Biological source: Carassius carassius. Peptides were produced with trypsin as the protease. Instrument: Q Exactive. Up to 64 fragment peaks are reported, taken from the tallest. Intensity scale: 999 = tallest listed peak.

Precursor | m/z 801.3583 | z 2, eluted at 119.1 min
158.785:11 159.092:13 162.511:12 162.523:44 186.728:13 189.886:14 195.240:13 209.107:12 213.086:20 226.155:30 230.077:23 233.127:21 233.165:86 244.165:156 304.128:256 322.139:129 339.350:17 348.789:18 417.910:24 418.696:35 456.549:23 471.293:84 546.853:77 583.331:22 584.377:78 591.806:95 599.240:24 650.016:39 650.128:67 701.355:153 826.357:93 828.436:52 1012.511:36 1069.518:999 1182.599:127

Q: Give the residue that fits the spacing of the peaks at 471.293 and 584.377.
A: With a residue mass of 113.084, leucine or isoleucine (L/I) matches the gap of 113.084.

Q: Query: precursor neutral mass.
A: 1600.702 Da; that is (m/z − 1.00728) times 2.

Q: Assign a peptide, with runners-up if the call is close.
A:
#1 SSFIGS(+79.97)DDELGGLPK, high

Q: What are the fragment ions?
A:
226.155,y2-H2O
244.165,y2
304.128,b3-H2O
322.139,b3
471.293,y5
584.377,y6
591.806,y12-H3PO4 2+
828.436,y8
1069.518,y11-H3PO4
1182.599,y12-H3PO4

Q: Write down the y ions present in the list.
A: y2, y5, y6 and y8.

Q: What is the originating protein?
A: Rho GTPase-activating protein 35 (arhgap35a, A0A6P6QZ83, Carassius auratus), residues 1199 to 1213.

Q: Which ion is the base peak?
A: The peak at m/z 1069.518 comes from y11-H3PO4, that is, the last 11 residues (GSDDELGGLPK), charge 1+ after loss of phosphoric acid.